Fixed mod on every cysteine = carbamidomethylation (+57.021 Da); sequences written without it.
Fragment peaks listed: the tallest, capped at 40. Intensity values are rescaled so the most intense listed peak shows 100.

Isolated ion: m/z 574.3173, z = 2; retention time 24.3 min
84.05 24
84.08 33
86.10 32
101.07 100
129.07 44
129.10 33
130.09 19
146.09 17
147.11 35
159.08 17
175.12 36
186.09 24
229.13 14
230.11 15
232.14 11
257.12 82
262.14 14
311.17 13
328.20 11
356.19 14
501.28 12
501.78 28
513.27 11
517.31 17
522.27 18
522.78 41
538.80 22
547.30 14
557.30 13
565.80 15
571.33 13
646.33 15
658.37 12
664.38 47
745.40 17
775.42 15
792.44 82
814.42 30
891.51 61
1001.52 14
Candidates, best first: {"AGQVQFRVDK": "near certain, 99%"}
Monoisotopic mass: 1146.6146 Da | Error: +4.8 ppm | Intensity explained: 70% | Backbone bonds with an ion: 8 of 9 | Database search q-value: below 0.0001 | Order not shown by the fragments: R7-V8
Peaks accounted for:
84.05 24 immonium Q-NH3
84.08 33 immonium K-NH3
86.10 32 ?
101.07 100 a2
129.07 44 b2
129.10 33 y1-H2O
130.09 19 y1-NH3
146.09 17 ?
147.11 35 y1
159.08 17 ?
175.12 36 ?
186.09 24 int. GQ
229.13 14 a3
230.11 15 ?
232.14 11 ?
257.12 82 b3
262.14 14 y2
311.17 13 ?
328.20 11 a4
356.19 14 b4
501.28 12 y8-H2O++
501.78 28 y8-NH3++
513.27 11 ?
517.31 17 y4
522.27 18 ?
522.78 41 ?
538.80 22 y9++
547.30 14 ?
557.30 13 ?
565.80 15 precursor-NH3++
571.33 13 ?
646.33 15 ?
658.37 12 ?
664.38 47 y5
745.40 17 ?
775.42 15 y6-NH3
792.44 82 y6
814.42 30 ?
891.51 61 y7
1001.52 14 b9

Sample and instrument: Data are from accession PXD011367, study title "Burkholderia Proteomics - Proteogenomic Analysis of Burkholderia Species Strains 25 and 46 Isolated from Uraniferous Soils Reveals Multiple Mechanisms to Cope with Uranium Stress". The sample analysed here came from Burkholderia sp. H5.7(2011). The peptides come from proteins digested with trypsin. Recorded on Q Exactive.